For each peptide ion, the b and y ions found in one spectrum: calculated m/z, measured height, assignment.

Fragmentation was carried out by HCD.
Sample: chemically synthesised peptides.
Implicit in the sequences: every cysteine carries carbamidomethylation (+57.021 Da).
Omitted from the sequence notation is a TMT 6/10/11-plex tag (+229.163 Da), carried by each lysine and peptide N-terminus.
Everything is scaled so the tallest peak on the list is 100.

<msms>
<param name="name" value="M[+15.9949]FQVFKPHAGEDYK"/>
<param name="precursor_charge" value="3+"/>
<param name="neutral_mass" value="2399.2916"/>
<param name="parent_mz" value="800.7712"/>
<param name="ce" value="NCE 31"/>
<mass>376.276 377.206 539.339 573.293 628.367 652.333 654.366 745.423 751.922 780.942 783.409 825.456 840.430 873.974 874.990 911.467 931.487 939.020 1012.554 1048.526 1145.579 1255.727</mass>
<int>33 20 100 33 80 7 13 33 20 27 20 27 60 13 20 60 47 13 40 13 100 13</int>
<ion>"y_1" "b_1" "y_2" "y_8(2+)" "b_6(2+)" "b_3" "y_3" "b_8(2+)" "y_9(2+)" "b_9(2+)" "y_4" "y_10(2+)" "y_5" "b_11(2+)" "y_11(2+)" "y_6" "b_12(2+)" "y_12(2+)" "y_13(2+)" "y_7" "y_8" "b_6"</ion>
</msms>

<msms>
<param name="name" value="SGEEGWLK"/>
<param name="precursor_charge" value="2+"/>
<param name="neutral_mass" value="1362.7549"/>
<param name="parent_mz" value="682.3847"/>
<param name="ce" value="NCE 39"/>
<mass>317.202 374.224 376.276 489.360 503.266 632.309 675.439 689.330 732.461 861.503 875.410 988.494 990.546 1047.567</mass>
<int>32 17 100 49 48 39 14 47 30 12 38 17 3 9</int>
<ion>"b_1" "b_2" "y_1" "y_2" "b_3" "b_4" "y_3" "b_5" "y_4" "y_5" "b_6" "b_7" "y_6" "y_7"</ion>
</msms>

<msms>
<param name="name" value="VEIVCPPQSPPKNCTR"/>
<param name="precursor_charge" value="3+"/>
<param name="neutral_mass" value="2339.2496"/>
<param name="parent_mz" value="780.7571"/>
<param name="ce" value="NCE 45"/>
<mass>175.119 276.167 329.239 436.197 458.281 502.779 550.240 551.305 571.365 594.821 670.434 707.377 755.904 830.464 907.498 1004.551 1101.604 1188.636 1316.694 1413.747 1510.800</mass>
<int>23 3 27 3 100 2 3 6 78 2 46 4 2 17 3 8 17 9 3 7 5</int>
<ion>"y_1" "y_2" "b_1" "y_3" "b_2" "y_6(2+)" "y_4" "y_7(2+)" "b_3" "y_8(2+)" "b_4" "y_10(2+)" "y_11(2+)" "b_5" "y_5" "y_6" "y_7" "y_8" "y_9" "y_10" "y_11"</ion>
</msms>

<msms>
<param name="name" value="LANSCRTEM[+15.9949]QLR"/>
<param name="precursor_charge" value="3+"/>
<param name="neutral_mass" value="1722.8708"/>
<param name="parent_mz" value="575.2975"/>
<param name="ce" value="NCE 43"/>
<mass>175.119 288.203 343.254 414.291 416.262 466.253 516.777 528.334 563.297 581.298 615.366 654.816 692.340 718.845 775.397</mass>
<int>100 11 35 35 17 17 6 45 3 48 22 5 2 2 11</int>
<ion>"y_1" "y_2" "b_1" "b_2" "y_3" "b_6(2+)" "b_7(2+)" "b_3" "y_4" "b_8(2+)" "b_4" "b_9(2+)" "y_5" "b_10(2+)" "b_5"</ion>
</msms>